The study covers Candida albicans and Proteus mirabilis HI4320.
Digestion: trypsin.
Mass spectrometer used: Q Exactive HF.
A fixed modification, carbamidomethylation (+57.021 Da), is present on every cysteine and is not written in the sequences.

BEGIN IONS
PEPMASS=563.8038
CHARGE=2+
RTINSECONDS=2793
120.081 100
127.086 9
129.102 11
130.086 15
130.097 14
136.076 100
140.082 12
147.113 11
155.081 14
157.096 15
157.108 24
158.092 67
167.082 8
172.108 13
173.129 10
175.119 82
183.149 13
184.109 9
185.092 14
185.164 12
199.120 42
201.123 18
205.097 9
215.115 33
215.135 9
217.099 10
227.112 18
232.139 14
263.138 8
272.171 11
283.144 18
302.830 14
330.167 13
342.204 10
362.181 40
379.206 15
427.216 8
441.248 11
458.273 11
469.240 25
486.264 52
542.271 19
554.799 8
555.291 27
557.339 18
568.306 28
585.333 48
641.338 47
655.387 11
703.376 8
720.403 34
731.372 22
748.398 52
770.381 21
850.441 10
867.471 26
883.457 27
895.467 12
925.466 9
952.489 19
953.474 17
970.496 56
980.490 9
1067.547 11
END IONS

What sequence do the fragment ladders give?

Precursor (2+) at m/z 563.8038: neutral mass 1125.593 Da.

y series from the C-terminal end, starting value H2O + H+ (19.018):
y1 175.119: +156.101 = R
y2 232.139: +57.020 = G
y3 379.206: +147.067 = F
y4 542.271: +163.065 = Y
y5 641.338: +99.067 = V
y6 770.381: +129.043 = E
y7 883.457: +113.076 = L/I
y8 970.496: +87.039 = S
From the end of the y ladder to the whole peptide (MH+): 156.10 = R

b series, N-terminal residue first, counted from a proton (1.007):
b 486.264: +485.257 = a gap that this step does not resolve
b 585.333: +99.069 = V
b 748.398: +163.065 = Y
b 895.467: +147.069 = F
b 952.489: +57.022 = G
From the last b ion to the whole peptide (MH+ - H2O): 156.10 = R

For the matched peptide, RSLEVYFGR, the calculated mass is 1125.593 Da. The mass differences alone cannot distinguish L from I.

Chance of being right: 99%
Ion assignments:
immonium F 120.081
immonium Y 136.076
y1-H2O 157.108
y1-NH3 158.092
internal SL-CO 173.129
y1 175.119
internal SL 201.123
internal FG 205.097
y2-NH3 215.115
b2-NH3 227.112
y2 232.139
internal VY 263.138
internal SLE 330.167
internal LEV 342.204
y3-NH3 362.181
y3 379.206
a4 458.273
b4-NH3 469.240
b4 486.264
y4 542.271
precursor-H2O 2+ 554.799
precursor-NH3 2+ 555.291
a5 557.339
b5-NH3 568.306
b5 585.333
y5 641.338
a6 720.403
b6-NH3 731.372
b6 748.398
y6 770.381
a7 867.471
y7 883.457
b7 895.467
b8 952.489
y8-NH3 953.474
y8 970.496